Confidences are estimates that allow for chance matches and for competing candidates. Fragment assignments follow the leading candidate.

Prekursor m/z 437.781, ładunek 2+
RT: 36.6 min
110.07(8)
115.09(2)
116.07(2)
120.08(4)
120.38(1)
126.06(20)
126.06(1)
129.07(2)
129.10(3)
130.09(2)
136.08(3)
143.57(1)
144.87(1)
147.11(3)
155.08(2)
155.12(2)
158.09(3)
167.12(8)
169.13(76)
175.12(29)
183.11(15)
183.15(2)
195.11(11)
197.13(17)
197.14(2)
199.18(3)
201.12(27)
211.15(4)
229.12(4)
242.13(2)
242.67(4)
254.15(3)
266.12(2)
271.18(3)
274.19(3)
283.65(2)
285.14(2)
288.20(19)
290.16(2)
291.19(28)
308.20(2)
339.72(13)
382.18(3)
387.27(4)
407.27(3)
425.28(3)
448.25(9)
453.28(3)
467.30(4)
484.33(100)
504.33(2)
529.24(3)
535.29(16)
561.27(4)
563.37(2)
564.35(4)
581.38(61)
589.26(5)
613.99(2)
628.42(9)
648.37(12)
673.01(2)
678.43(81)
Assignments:
y1 +R	175.12
y2 +V	274.19
y3 +L	387.27
y4 +P	484.33
y4^2	242.67
y5 +P	581.38
y5^2	291.19
y6 +P	678.43
y6^2	339.72
b2 +PV	197.13
y1-NH3	158.09
y4-NH3	467.30
y5-NH3	564.35
a2	169.13
int. PP-CO	167.12
int. PL-CO	183.15
int. PP	195.11
int. PL	211.15
int. PPL	308.20
int. PPLV	407.27
Ranking: {"PVPPPLVR": "99%"}
PTMs: none | Molecular formula: C42H71N11O9 | Calculated mass: 873.5436 Da | Explained intensity: 68% | Source protein: Dual specificity phosphatase 28 (DUSP28, Q4G0W2) | Residues: 14-21 | Taxon: Homo sapiens | Order taken from the database: P1-V2

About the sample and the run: The sample analysed here came from Homo sapiens. The experiment used HCD for fragmentation.